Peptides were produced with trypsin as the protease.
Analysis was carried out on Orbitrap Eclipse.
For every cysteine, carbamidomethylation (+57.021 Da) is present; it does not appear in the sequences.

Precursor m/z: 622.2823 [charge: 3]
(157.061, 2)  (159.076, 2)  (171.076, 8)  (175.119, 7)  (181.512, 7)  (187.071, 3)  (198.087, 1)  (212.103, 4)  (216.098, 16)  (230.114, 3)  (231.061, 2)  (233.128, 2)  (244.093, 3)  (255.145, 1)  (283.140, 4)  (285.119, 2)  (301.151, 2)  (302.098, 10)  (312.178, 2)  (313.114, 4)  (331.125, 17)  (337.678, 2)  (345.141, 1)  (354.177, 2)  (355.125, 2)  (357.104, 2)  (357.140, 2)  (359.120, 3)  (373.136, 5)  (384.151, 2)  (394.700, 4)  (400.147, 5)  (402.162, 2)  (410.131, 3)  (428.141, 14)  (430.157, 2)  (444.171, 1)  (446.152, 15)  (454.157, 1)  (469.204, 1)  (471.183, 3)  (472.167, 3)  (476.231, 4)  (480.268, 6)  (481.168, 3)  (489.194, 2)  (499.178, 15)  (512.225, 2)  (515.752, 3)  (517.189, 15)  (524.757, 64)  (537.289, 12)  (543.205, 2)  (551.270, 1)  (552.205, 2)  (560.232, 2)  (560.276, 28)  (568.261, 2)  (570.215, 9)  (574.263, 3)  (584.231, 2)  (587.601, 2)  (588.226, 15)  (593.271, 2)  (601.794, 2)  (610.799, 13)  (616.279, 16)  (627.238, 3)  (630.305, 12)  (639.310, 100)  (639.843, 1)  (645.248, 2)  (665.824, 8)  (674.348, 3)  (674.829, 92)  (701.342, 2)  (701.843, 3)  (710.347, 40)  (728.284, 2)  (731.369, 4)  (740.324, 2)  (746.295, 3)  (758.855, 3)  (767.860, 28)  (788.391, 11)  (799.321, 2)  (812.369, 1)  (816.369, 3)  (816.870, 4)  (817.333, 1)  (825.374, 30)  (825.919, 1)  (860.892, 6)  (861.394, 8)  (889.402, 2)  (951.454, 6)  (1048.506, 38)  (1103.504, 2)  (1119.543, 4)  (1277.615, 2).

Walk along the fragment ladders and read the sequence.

Precursor record: m/z 622.2823 | charge 3+ | neutral mass 1863.825 Da.

From a start of water plus a proton (19.018), the y ions read from the C-terminal end:
y1 175.119: +156.101 = R
y2 312.178: +137.059 = H
y4 480.268: +168.090 = a mass that would fit A + P
y5 537.289: +57.021 = G
y6 674.348: +137.059 = H
y7 731.369: +57.021 = G
y8 788.391: +57.022 = G
y9 951.454: +163.063 = Y
y10 1048.506: +97.052 = P
y11 1119.543: +71.037 = A
y13 1277.615: +158.072 = a mass that would fit A + S, or G + T
From the last y ion to the intact peptide (MH+): 587.22 = an unresolved gap

Reading from the N-terminal end, the b series starts at a proton (1.007):
b? 216.098: +215.091 = a mass that would fit N + T, or Q + S
b? 331.125: +115.027 = D
b? 446.152: +115.027 = D
b? 517.189: +71.037 = A
b? 588.226: +71.037 = A
b? 645.248: +57.022 = G
b? 746.295: +101.047 = T
b? 817.333: +71.038 = A

Partial sequence: (215.091 Da)DDAAGTAPYGGHG(168.090 Da)HR.

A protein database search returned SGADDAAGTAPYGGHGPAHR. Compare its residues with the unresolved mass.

The gap of 215.091 is SGA, calculated 215.091.
The gap of 168.090 is PA, calculated 168.090.
Its calculated mass is 1863.825 Da, and the precursor gives 1863.825.

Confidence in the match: 0.99
Peak labels: 175.119 = y1 | 312.178 = y2 | 480.268 = y4 | 537.289 = y5 | 674.348 = y6 | 337.678 = y6²⁺ | 731.369 = y7 | 788.391 = y8 | 394.700 = y8²⁺ | 951.454 = y9 | 476.231 = y9²⁺ | 1048.506 = y10 | 524.757 = y10²⁺ | 1119.543 = y11 | 560.276 = y11²⁺ | 610.799 = y12²⁺ | 1277.615 = y13 | 639.310 = y13²⁺ | 674.829 = y14²⁺ | 710.347 = y15²⁺ | 767.860 = y16²⁺ | 825.374 = y17²⁺ | 860.892 = y18²⁺ | 574.263 = y18³⁺ | 889.402 = y19²⁺ | 593.271 = y19³⁺ | 216.098 = b3 | 331.125 = b4 | 446.152 = b5 | 517.189 = b6 | 588.226 = b7 | 645.248 = b8 | 746.295 = b9 | 817.333 = b10 | 601.794 = y12-H2O²⁺ | 630.305 = y13-H2O²⁺ | 665.824 = y14-H2O²⁺ | 701.342 = y15-H2O²⁺ | 758.855 = y16-H2O²⁺ | 816.369 = y17-H2O²⁺ | 198.087 = b3-H2O | 313.114 = b4-H2O | 428.141 = b5-H2O | 499.178 = b6-H2O | 570.215 = b7-H2O | 627.238 = b8-H2O | 728.284 = b9-H2O | 799.321 = b10-H2O | 489.194 = a6 | 560.232 = a7 | 616.279 = prec-H2O³⁺ | 159.076 = GT internal | 187.071 = AD internal | 212.103 = AGT-H2O internal | 230.114 = AGT internal | 231.061 = DD internal | 244.093 = GAD internal | 301.151 = AAGT internal | 302.098 = ADD internal | 359.120 = GADD internal | 373.136 = ADDA internal | 512.225 = PYGGH internal | 701.843 = y15-H2O²⁺+i | 816.870 = y17-H2O²⁺+i | 861.394 = y18²⁺+i